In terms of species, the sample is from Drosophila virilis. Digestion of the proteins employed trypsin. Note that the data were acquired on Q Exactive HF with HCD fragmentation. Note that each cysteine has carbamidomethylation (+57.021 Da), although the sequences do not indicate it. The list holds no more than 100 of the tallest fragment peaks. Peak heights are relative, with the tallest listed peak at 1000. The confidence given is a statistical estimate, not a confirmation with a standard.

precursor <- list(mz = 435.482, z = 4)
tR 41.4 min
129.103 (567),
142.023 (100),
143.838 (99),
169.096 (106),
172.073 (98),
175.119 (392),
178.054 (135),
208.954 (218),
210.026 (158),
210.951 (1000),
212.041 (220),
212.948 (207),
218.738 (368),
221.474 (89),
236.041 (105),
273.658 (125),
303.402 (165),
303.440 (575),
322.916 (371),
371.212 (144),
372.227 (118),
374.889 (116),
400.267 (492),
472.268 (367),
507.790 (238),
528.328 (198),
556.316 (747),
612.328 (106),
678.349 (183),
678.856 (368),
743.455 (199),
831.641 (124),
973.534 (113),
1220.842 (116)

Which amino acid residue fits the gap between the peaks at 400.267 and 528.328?
gap=128.061; residue=glutamine (Q); residue mass=128.059

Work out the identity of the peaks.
[(175.119, "y1"), (400.267, "y3"), (528.328, "y4"), (743.455, "y6"), (372.227, "y6++"), (472.268, "y8++"), (507.790, "y9++"), (556.316, "y10++"), (371.212, "y10+++"), (678.349, "y12++"), (612.328, "y11-NH3++")]

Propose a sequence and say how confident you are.
LNGVDEPAAESKQPKR
Confidence: 0.99

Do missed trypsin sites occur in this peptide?
2 missed: after K12 and K15.

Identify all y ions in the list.
y1, y3, y4, y6, y8, y9, y10 and y12.

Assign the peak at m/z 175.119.
That's y1 at m/z 175.119, in other words the last residue (R), charge 1+.

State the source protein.
Uncharacterized protein, isoform A (Dvir\GJ14769, B4MEJ1), residues 737 to 752.